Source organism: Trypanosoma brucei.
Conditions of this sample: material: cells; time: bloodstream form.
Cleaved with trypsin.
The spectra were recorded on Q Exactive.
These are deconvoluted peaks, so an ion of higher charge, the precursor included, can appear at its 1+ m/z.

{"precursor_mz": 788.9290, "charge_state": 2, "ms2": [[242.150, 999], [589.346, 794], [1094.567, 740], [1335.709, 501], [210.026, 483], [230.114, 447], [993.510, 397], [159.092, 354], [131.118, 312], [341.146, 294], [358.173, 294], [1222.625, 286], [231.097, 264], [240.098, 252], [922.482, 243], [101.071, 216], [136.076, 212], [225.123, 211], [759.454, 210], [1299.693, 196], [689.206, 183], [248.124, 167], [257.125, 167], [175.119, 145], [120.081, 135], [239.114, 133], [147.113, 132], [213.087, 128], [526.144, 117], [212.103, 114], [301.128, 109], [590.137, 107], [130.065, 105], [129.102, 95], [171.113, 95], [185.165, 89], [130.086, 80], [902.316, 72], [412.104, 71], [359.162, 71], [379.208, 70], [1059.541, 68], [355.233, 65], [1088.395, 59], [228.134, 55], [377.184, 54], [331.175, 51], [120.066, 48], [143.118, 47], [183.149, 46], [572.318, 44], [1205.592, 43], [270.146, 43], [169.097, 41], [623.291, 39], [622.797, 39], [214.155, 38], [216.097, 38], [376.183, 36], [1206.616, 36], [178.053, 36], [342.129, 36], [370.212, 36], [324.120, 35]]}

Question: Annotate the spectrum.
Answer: 175.119 -> y1, 379.208 -> y3, 589.346 -> y5, 759.454 -> y7, 922.482 -> y8, 993.510 -> y9, 1094.567 -> y10, 1222.625 -> y11, 1335.709 -> y12, 242.150 -> b2, 355.233 -> b3, 572.318 -> y5-NH3, 1205.592 -> y11-NH3, 225.123 -> b2-NH3, 214.155 -> a2, 143.118 -> int GL-CO, 171.113 -> int GL, 212.103 -> int QT-H2O, 230.114 -> int QT, 101.071 -> imm Q, 120.081 -> imm F

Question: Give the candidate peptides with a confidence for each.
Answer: LQLQTAM[Dioxidation]GLPLGFR
Confidence: 90%

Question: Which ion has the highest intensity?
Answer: The ion observed at m/z 242.150 is b2. It represents the first 2 residues (LQ), charge 1+.